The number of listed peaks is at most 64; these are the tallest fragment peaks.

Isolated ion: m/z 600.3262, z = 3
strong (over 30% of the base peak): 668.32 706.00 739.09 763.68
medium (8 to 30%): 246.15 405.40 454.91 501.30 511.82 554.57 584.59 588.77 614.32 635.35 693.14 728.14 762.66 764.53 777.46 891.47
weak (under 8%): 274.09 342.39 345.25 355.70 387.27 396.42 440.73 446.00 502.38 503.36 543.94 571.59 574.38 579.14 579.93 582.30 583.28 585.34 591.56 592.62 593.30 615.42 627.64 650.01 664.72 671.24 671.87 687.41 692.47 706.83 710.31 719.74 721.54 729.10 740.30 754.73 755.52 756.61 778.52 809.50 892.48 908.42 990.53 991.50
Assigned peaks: 763.68 is y13^2; 501.30 is y4; 614.32 is y5 or y10^2; 728.14 is y12^2; 891.47 is y7; 777.46 is y6; 405.40 is b7^2; 246.15 is a2; 511.82 is b9^2; 454.91 is b8^2; 502.38 is y4 iso1; 892.48 is y7 iso1; 345.25 is b3; 274.09 is b2; 990.53 is y8; 650.01 is b11^2; 908.42 is b8; 593.30 is b10^2; 710.31 is b6; 778.52 is y6 iso1; 387.27 is y3; 809.50 is b7; 991.50 is y8 iso1; 355.70 is b6^2
Putative IDs:
- C(+57.02)LALDHVVNYINVLR | 0.99
Chemical formula: C80H131N23O22S
Theoretical neutral mass: 1797.9560 Da
Error: +0.4 ppm
Matched intensity: 39%
Backbone bonds with an ion: 9 of 14
Precursor neutral mass: 1797.957 Da
Residues the ladder does not order: C1-L2, L4-H6, V13-R15

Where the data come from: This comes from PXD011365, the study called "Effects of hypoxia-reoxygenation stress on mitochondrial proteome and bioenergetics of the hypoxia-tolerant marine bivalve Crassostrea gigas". The material is from Magallana gigas. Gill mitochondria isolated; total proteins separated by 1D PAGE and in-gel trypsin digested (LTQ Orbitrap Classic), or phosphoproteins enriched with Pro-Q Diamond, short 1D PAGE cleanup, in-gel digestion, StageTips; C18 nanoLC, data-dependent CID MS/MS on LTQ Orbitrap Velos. The sample: material: gill mitochondria; extract: phosphoprotein-enriched mitochondrial proteins. Peptides were generated by digestion with trypsin. Fragment tolerance: 0.5 m/z.